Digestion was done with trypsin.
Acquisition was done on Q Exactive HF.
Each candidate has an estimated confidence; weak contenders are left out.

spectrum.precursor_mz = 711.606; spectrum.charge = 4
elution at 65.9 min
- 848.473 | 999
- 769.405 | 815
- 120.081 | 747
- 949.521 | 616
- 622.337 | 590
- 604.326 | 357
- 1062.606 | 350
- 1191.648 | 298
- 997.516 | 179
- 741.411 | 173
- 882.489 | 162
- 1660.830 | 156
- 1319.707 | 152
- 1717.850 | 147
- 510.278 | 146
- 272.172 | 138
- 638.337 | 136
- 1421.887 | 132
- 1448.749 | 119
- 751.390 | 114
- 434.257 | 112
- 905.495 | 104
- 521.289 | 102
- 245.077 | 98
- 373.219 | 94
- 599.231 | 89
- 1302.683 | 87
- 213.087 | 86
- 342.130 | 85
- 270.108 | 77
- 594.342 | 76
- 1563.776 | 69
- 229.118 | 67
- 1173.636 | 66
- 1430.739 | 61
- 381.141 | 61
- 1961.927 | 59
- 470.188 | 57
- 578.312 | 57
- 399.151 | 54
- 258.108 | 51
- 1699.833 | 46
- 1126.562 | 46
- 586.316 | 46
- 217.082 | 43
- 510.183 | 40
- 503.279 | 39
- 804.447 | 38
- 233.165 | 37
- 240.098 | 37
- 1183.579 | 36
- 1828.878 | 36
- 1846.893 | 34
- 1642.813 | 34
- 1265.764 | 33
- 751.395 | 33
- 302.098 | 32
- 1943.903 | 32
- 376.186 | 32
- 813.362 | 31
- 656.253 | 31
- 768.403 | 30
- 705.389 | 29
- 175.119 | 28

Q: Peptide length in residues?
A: Its length is 22 residues.

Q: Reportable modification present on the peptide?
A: Yes; a TMTpro tag on the N-terminus.

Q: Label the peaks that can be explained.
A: 848.473 y7; 769.405 b4; 120.081 imm(F); 949.521 y8; 622.337 b3; 604.326 b3-H2O; 1062.606 y9; 1191.648 y10; 997.516 b6; 741.411 a4; 882.489 b5; 1660.830 y14; 1319.707 y11; 1717.850 y15; 510.278 y4; 272.172 y2; 638.337 y5; 1448.749 y12; 434.257 b1; 521.289 b2; 245.077 internal DE; 373.219 y3; 599.231 internal PDEQE; 1302.683 y11-NH3; 213.087 internal PD; 342.130 internal PDE; 270.108 internal GPD; 594.342 a3; 1563.776 y13; 229.118 internal LD; 1173.636 y10-H2O; 1430.739 y12-H2O; 1961.927 y17; 470.188 internal PDEQ; 399.151 internal DEGP; 258.108 internal EQ; 1699.833 y15-H2O; 1126.562 b7; 217.082 internal DE-CO; 503.279 b2-H2O; 240.098 internal EQ-H2O; 1183.579 b8; 1828.878 y16-H2O; 1846.893 y16; 1642.813 y14-H2O; 751.395 b4-H2O; 302.098 internal DEG; 1943.903 y17-H2O; 376.186 internal FLD; 175.119 y1

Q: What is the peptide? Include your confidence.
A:
* (+304.21)-ESTFLDEGPDEQEITPLQHTPR | very high

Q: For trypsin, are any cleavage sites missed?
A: No missed sites.